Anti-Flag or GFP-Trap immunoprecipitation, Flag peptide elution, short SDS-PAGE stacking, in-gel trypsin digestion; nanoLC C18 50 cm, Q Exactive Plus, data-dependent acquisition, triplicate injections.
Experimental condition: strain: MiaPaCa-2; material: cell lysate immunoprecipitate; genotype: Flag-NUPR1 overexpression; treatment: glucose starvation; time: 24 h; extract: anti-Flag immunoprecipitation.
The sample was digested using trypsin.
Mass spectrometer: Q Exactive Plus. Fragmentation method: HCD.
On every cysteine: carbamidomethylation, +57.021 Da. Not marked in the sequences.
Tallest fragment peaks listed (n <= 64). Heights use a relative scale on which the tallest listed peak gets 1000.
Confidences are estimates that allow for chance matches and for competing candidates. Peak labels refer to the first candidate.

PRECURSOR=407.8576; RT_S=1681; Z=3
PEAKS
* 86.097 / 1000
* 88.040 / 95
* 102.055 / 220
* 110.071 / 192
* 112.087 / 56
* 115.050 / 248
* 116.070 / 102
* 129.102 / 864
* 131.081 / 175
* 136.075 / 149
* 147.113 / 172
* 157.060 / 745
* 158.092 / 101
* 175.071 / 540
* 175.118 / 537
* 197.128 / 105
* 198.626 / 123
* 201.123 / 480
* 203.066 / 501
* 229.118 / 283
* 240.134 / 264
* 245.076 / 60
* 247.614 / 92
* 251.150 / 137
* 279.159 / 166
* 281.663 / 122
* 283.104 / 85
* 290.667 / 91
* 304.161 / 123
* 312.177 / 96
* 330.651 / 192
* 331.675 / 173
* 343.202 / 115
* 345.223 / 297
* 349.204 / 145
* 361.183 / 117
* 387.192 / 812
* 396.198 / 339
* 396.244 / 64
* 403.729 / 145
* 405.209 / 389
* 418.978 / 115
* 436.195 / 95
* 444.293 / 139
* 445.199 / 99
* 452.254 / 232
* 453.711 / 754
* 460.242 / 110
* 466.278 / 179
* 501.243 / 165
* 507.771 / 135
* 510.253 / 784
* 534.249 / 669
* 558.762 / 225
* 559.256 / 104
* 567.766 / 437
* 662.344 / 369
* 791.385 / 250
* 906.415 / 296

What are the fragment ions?
86.097 imm L/I, 88.040 imm D, 102.055 imm E, 112.087 imm R-NH3, 158.092 y1-NH3, 175.071 a2, 175.118 y1, 201.123 DL-CO internal, 203.066 b2, 229.118 DL internal, 245.076 DE internal, 304.161 y2, 331.675 y5++, 396.198 y6++, 405.209 y3, 445.199 y7-NH3++, 453.711 y7++, 501.243 y8-H2O++, 510.253 y8++, 534.249 y4, 558.762 y9-H2O++, 559.256 y9-NH3++, 567.766 y9++, 662.344 y5, 791.385 y6, 906.415 y7

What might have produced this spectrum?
{"SDLDEKETER": "almost certain"}

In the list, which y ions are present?
y1, y2, y3, y4, y5, y6, y7, y8 and y9.